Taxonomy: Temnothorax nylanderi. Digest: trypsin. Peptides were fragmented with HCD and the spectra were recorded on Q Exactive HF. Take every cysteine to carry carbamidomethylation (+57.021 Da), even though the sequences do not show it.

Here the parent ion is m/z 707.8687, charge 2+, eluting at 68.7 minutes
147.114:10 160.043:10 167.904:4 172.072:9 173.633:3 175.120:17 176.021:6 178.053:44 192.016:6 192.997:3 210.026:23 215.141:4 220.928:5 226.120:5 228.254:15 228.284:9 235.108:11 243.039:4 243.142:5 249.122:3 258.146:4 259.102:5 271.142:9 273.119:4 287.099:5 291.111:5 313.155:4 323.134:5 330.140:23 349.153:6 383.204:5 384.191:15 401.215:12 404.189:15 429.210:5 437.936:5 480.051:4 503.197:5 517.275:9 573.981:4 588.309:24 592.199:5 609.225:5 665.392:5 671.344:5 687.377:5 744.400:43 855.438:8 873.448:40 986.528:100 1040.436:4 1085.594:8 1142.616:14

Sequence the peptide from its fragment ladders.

Charge 2+ and m/z 707.8687 put the neutral mass of the precursor at 1413.723 Da.

Start at 19.018 (water plus a proton) and follow the y series from the C-terminus:
y1 175.120: +156.102 = R
y 404.189: +229.069 = perhaps D + N (order unknown)
y 517.275: +113.086 = L/I
y 588.309: +71.034 = A
y 687.377: +99.068 = V
y 744.400: +57.023 = G
y 873.448: +129.048 = E
y 986.528: +113.080 = L/I
y 1085.594: +99.066 = V
y 1142.616: +57.022 = G
Remainder from the last y ion to MH+: 272.11 = a gap, left open

The b series goes from the N-terminus, and its starting value is a proton (1.007):
b 273.119: +272.112 = a gap, left open
b 330.140: +57.021 = G
b 429.210: +99.070 = V
b 671.344: +242.134 = perhaps E + L/I, or K + N (order unknown)

From these steps alone: <272.112>GVLEGVAL<229.069>R. Read L as L or I.

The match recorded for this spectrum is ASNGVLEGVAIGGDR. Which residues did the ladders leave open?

ASN weighs 272.112, for the gap of 272.112.
GGD weighs 229.070, for the gap of 229.069.
Total: 1413.721 Da calculated, 1413.723 Da from the precursor.

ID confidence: almost certain
Peak identities: y1 175.12, y4 404.19, y5 517.28, y6 588.31, y7 687.38, y8 744.40, y9 873.45, y10 986.53, y11 1085.59, y12 1142.62, b3 273.12, b4 330.14, b5 429.21, b7 671.34, y9-H2O 855.44, a5 401.22, internal NG 172.07, internal SNG 259.10, internal NGV 271.14